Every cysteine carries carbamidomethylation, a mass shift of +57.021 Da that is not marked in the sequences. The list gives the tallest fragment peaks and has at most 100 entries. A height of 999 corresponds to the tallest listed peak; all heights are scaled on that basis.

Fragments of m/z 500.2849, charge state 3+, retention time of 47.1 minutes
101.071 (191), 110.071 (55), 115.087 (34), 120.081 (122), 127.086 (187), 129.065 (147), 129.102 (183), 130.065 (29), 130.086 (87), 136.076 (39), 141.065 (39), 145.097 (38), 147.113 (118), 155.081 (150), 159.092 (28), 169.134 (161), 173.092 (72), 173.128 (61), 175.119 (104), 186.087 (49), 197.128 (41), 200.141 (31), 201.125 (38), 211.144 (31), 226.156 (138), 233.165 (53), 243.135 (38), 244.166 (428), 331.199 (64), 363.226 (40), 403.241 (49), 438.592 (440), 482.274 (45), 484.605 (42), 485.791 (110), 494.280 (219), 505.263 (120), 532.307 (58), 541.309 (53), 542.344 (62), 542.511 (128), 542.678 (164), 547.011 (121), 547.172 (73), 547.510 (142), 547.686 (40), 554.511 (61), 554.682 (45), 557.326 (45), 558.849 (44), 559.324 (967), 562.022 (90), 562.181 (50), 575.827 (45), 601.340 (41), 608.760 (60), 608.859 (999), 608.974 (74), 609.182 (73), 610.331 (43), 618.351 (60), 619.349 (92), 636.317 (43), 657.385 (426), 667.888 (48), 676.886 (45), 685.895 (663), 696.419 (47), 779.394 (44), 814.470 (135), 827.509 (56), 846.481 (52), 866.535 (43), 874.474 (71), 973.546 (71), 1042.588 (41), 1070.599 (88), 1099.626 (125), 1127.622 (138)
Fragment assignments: 147.113 (y1+), 244.166 (y2+), 331.199 (y3+), 505.263 (y5+), 618.351 (y6+), 814.470 (y8+), 485.791 (y9++), 559.324 (y10++), 608.859 (y11++), 657.385 (y12++), 438.592 (y12+++), 685.895 (y13++), 129.065 (b2+), 186.087 (b3+), 541.309 (b11++), 129.102 (y1-H2O+), 130.086 (y1-NH3+), 226.156 (y2-H2O+), 1099.626 (y10-H2O+), 676.886 (y13-H2O++), 532.307 (b11-H2O++), 575.827 (b12-H2O++), 101.071 (a2+), 494.280 (precursor-H2O+++), 127.086 (int. GP-CO), 155.081 (int. GP), 169.134 (int. PV-CO), 173.128 (int. LS-CO), 197.128 (int. PV), 201.125 (int. LS), 696.419 (int. PVFRPV), 120.081 (immonium F)
Possible sequences:
1. GAGPVFRPVLSSSPK - 99%
PTMs: none
Error: +1.7 ppm
Matched intensity: 70%
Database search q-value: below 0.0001
Protein's organism: Toxoplasma gondii
Precursor neutral mass: 1497.833 Da
Order taken from the database: G1-A2, P8-V9

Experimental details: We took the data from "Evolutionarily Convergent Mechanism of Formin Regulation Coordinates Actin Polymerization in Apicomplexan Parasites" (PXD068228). Species: Toxoplasma gondii ME49. Sample details: strain: ME49; extract: in-gel tryptic digest. Digestion enzyme: trypsin. MS instrument: Orbitrap Eclipse.